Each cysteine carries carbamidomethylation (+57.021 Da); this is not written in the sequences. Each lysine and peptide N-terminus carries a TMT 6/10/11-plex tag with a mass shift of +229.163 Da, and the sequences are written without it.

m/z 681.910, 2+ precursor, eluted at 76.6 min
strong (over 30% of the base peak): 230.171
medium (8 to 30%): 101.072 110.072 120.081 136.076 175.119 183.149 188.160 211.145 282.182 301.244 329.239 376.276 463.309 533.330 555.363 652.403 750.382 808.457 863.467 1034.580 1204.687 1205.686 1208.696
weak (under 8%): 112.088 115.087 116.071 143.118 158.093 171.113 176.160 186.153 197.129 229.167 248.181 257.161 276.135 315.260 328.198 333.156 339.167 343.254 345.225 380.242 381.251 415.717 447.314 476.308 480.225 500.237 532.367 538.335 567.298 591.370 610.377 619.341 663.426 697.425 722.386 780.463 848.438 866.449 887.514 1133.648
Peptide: VFGFQPLAVR
Est. probability: 99%
Not ruled out: n/a
Calculated monoisotopic mass: 1361.8022 Da; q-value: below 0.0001; Source protein: 4-hydroxyphenylpyruvate dioxygenase-like protein (Hpdl, Q8K248); Position in protein: 28-37; Observed mass: 1361.805 Da
Annotated peaks: tag ion 230.171, y1 175.119, b5 808.457, F immonium 120.081, a1 301.244, b3 533.330, b1 329.239, y9 1034.580, int. PLA 282.182, Q immonium 101.072, y5 555.363, y1-17 158.093, b2 476.308, y5-17 538.335, y8 887.514, a5 780.463, y3-17 328.198, int. PLAV 381.251, R-17 immonium 112.088, y2-17 257.161, int. GFQ 333.156, y3 345.225, int. FGFQ 480.225

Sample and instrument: The biological source of the sample is Mus musculus. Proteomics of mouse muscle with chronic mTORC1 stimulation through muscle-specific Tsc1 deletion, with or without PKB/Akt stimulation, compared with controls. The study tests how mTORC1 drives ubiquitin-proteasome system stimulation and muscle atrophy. Digested with trypsin. For these measurements the instrument was Q Exactive HF.